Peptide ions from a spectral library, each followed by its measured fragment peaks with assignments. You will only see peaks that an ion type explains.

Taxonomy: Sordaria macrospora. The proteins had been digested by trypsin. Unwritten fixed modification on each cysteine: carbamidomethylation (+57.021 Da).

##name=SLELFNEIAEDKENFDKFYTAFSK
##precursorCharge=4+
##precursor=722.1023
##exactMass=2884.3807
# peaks
ion 201.123: 48 (b2)
ion 215.139: 34 (int(LE-CO))
ion 225.123: 7 (int(LE-H2O))
ion 226.081: 4 (int(NE-H2O))
ion 234.144: 12 (y2)
ion 243.134: 19 (int(LE))
ion 244.093: 16 (int(NE))
ion 262.119: 17 (int(FN))
ion 330.165: 21 (b3)
ion 357.176: 7 (int(NEI))
ion 381.214: 9 (y3)
ion 391.159: 16 (int(FNE))
ion 452.251: 4 (y4)
ion 504.243: 8 (int(ELFN))
ion 553.298: 12 (y5)
ion 716.361: 14 (y6)
ion 815.383: 10 (b7-H2O)
ion 863.432: 23 (y7)
ion 991.523: 9 (y8)
ion 1018.483: 4 (y17-NH3²⁺)
ion 1083.001: 4 (y18-NH3²⁺)
ion 1106.553: 4 (y9)
ion 1148.556: 14 (y19²⁺)
ion 1367.643: 7 (y11)
ion 1496.680: 4 (y12)
ion 1624.805: 12 (y13)
ion 1739.801: 6 (y14)
ion 1868.849: 17 (y15)
ion 1939.896: 100 (y16)
ion 2052.988: 50 (y17)
ion 2182.034: 29 (y18)
ion 2279.024: 8 (y19-NH3)
ion 2443.129: 26 (y20)
Confidence: 99%

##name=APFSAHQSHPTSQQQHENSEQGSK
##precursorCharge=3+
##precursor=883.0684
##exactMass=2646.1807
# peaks
ion 234.145: 13 (y2)
ion 291.166: 32 (y3)
ion 298.157: 16 (b3-H2O)
ion 419.227: 22 (y4)
ion 611.292: 14 (b6)
ion 635.300: 11 (y6)
ion 739.352: 19 (b7)
ion 743.831: 9 (y13²⁺)
ion 749.344: 36 (y7)
ion 834.373: 14 (y15-NH3²⁺)
ion 878.378: 40 (y8)
ion 945.426: 24 (b9-H2O)
ion 963.438: 59 (b9)
ion 1015.448: 35 (y9)
ion 1143.501: 16 (y10)
ion 1504.691: 13 (b14)
ion 1666.736: 20 (y15-H2O)
ion 1684.729: 100 (y15)
ion 2156.931: 37 (y19-NH3)
Confidence: 99%